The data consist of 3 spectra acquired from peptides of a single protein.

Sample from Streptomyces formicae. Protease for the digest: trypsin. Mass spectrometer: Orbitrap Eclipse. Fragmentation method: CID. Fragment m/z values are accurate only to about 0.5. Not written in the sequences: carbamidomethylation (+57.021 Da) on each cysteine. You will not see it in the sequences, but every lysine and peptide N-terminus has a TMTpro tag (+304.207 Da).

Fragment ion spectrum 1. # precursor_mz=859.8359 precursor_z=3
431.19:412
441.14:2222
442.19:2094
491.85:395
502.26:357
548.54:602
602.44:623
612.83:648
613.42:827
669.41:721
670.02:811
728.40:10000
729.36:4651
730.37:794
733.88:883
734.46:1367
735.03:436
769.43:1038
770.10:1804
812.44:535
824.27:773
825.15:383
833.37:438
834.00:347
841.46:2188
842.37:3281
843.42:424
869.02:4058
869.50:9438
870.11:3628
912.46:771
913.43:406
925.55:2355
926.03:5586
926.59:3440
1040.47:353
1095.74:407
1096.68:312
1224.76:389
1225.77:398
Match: LLAPLLGLELEAQALPEAQQR [0.99]
Matched peaks:
ion	m/z
y6	728.40
b14 2+	869.50
b15 2+	926.03
y6 13C	729.36
y7	841.46
b11 2+	734.46
b12 2+	769.43
y8	912.46
b10 2+	669.41
b3	602.44
b5	812.44
y3	431.19
b8	1095.74
y8 13C	913.43
b9	1224.76
y4	502.26
y9	1040.47
b8 13C	1096.68

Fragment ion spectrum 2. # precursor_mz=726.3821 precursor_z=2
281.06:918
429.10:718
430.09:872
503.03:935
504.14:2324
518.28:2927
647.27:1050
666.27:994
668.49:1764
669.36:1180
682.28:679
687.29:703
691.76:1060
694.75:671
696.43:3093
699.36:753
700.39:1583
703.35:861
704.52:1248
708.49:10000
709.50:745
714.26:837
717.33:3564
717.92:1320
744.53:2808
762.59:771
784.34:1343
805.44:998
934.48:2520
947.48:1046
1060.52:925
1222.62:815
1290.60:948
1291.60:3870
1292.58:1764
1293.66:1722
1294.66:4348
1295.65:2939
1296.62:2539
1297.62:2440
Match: SLYHEGTQGR [0.99]
Matched peaks:
ion	m/z
precursor-H2O 2+	717.33
y5	518.28
b5	934.48
b3	668.49
y7	784.34
y6	647.27
y8	947.48
b4	805.44
y9	1060.52

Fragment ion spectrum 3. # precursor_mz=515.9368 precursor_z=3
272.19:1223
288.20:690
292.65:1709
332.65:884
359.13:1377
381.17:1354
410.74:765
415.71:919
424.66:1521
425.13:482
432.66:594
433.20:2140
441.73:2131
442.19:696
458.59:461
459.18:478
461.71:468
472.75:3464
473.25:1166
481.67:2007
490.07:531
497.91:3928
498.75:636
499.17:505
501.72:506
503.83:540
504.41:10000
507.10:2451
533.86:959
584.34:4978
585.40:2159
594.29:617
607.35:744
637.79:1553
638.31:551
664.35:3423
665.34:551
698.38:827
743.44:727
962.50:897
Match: STGGGPSNPQSPR [0.99]
Matched peaks:
ion	m/z
y5	584.34
b8-H2O 2+	472.75
b5	664.35
y5 13C	585.40
y8-NH3 2+ or y8-H2O 2+	433.20
y8 2+	441.73
b8 2+	481.67
y5 2+	292.65
b11 2+	637.79
b7 2+	424.66
y3	359.13
b6 2+	381.17
y2	272.19
b7-H2O 2+	415.71
b8	962.50
b5 2+	332.65
y6	698.38
b4	607.35
b6-H2O	743.44
b10 2+	594.29
b5 13C	665.34

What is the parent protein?
Bacterial transcriptional activator domain-containing protein (KY5_4695, A0A291QE28).

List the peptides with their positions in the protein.
STGGGPSNPQSPR (8-20), LLAPLLGLELEAQALPEAQQR (705-725), SLYHEGTQGR (869-878).

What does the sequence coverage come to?
4%, that is 44 of 1019 residues.